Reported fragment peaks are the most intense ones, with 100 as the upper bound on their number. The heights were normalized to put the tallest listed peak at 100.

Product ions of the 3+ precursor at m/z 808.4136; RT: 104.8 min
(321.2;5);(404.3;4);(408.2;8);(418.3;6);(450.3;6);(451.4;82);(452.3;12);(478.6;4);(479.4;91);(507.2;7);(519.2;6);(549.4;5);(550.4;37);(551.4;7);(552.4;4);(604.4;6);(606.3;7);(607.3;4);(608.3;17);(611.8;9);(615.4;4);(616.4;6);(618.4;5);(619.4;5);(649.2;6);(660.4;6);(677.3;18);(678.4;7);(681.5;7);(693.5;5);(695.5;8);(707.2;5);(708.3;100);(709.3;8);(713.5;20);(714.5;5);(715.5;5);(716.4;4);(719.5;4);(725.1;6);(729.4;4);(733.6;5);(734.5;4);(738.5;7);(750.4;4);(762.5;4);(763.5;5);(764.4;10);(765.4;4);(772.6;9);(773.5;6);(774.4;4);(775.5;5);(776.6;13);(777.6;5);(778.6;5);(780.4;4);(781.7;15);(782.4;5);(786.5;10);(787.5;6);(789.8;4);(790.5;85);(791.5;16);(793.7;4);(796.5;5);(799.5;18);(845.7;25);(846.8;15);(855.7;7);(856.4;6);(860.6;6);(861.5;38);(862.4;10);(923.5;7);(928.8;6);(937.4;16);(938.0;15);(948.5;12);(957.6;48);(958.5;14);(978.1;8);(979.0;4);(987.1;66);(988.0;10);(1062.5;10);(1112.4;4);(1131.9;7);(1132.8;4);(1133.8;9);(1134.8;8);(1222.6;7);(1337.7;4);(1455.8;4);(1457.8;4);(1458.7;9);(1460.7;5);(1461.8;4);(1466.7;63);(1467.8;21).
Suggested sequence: [TMTpro]-LC[Carbamidomethyl]VLASNC[Carbamidomethyl]DEPM[Oxidation]YVK[TMTpro] (confidence 0.99)
Modified residues: a TMTpro tag on the N-terminus, carbamidomethylation on C2, carbamidomethylation on C8, oxidation on M12 and a TMTpro tag on K15
Chemical formula: C92[13C]14H173N21[15N]4O32S3
Monoisotopic mass: 2422.2192 Da
Error: -0.1 ppm
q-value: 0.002
Taxon: Homo sapiens
Order not fixed by the main ion series: none
Annotation: 418.3 (b1) | 451.4 (y1) | 452.3 (y1 isotope) | 479.4 (y5++) | 550.4 (y2) | 551.4 (y2 isotope) | 611.8 (b8++) | 677.3 (b3) | 678.4 (b3 isotope) | 681.5 (y8++) | 695.5 (y3-H2O) | 713.5 (y3) | 714.5 (y3 isotope) | 738.5 (y9++) | 781.7 (y10++) | 790.5 (b4) | 791.5 (b4 isotope) | 860.6 (y4) | 861.5 (b5) | 862.4 (b5 isotope) | 923.5 (y13++) | 937.4 (b13++) | 948.5 (b6) | 957.6 (y5) | 958.5 (y5 isotope) | 987.1 (b14++) | 1062.5 (b7) | 1222.6 (b8) | 1337.7 (b9) | 1466.7 (b10) | 1467.8 (b10 isotope)

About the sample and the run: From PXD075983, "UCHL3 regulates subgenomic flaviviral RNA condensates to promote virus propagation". The sample is from Homo sapiens. Experimental condition: strain: HEK293; material: streptavidin pulldown of cell lysate; extract: biotinylated proteins (BASU proximity labelling, streptavidin enrichment); mixed conditions: ZIKV sfRNA-BoxB or control RNA motif, Zika virus or mock infection. Enzyme used for proteolysis: trypsin. The mass spectrometer used was Q Exactive HF, with CID as the fragmentation method. Fragment masses are of low resolution, good to about 0.5 m/z.